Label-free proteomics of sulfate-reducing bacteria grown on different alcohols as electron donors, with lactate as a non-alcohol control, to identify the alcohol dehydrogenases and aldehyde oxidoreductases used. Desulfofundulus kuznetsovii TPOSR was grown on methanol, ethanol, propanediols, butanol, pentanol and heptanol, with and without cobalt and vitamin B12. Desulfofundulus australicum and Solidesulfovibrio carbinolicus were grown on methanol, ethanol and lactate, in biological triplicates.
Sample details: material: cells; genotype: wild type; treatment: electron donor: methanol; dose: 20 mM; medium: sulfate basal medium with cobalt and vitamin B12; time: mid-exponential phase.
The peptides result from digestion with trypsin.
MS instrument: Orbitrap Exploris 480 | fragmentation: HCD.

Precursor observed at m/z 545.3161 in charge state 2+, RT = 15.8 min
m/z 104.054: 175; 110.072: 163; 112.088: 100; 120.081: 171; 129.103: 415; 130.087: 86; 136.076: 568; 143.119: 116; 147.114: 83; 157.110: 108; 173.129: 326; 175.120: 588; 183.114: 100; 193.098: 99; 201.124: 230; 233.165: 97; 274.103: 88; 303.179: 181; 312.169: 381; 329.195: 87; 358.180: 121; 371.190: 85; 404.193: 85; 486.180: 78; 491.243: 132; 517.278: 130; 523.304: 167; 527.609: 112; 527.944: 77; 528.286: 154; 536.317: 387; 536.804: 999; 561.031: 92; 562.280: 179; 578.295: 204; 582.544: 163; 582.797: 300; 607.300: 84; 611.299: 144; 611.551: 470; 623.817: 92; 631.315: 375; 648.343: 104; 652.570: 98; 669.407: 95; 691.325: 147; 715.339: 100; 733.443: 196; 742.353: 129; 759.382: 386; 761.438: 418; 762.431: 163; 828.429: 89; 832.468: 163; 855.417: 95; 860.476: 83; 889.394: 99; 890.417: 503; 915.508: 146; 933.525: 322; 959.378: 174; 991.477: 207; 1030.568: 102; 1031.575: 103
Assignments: [(175.120, "y(1)"), (329.195, "y(3)"), (669.407, "y(7)"), (832.468, "y(8)"), (933.525, "y(9)"), (648.343, "b(6)"), (761.438, "b(7)"), (915.508, "b(9)"), (157.110, "y(1)-H2O"), (312.169, "y(3)-NH3"), (404.193, "b(3)-NH3"), (631.315, "b(6)-NH3"), (733.443, "a(7)"), (536.317, "parent-H2O^2"), (536.804, "parent-NH3^2"), (112.088, "immonium R-NH3"), (136.076, "immonium Y")]
Top candidate: RTYVGALPGR (prob. 0.99)
Elemental formula: C48H80N16O13
Theoretical neutral mass: 1088.6091 Da
Mass error: +7.9 ppm
Matched intensity: 40%
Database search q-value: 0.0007
Neutral mass: 1088.618 Da